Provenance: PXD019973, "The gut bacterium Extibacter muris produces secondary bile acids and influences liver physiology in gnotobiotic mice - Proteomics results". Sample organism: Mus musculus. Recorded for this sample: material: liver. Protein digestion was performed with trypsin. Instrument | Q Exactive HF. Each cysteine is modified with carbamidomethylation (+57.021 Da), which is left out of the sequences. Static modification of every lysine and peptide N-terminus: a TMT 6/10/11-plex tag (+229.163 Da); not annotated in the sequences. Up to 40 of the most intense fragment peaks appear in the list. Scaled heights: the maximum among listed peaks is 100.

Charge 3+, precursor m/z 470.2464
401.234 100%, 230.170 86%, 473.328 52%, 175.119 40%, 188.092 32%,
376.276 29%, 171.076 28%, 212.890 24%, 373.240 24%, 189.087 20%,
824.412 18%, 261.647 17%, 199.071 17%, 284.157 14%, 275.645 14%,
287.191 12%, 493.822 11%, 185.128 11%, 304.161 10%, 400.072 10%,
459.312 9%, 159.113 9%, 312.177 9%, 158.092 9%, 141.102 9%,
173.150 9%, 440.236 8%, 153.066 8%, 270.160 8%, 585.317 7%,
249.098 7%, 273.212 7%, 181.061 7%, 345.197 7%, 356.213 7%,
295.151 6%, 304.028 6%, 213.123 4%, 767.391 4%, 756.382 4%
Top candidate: GNPSGGGNVQHR (confidence 99%)
Formula: C54[13C]4H94N21[15N]O19
Explained intensity: 46%
Bonds covered: 8 of 11
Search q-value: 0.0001
Neutral mass: 1407.717 Da
Stretches of unproven order: P3-S4, N8-V9
Ion assignments: 401.234 is b2, 230.170 is whole tag, 175.119 is y1, 373.240 is a2, 824.412 is y8, 287.191 is b1, 312.177 is y2, 158.092 is y1-NH3, 440.236 is y3, 585.317 is b4, 295.151 is y2-NH3, 767.391 is y7, 756.382 is b7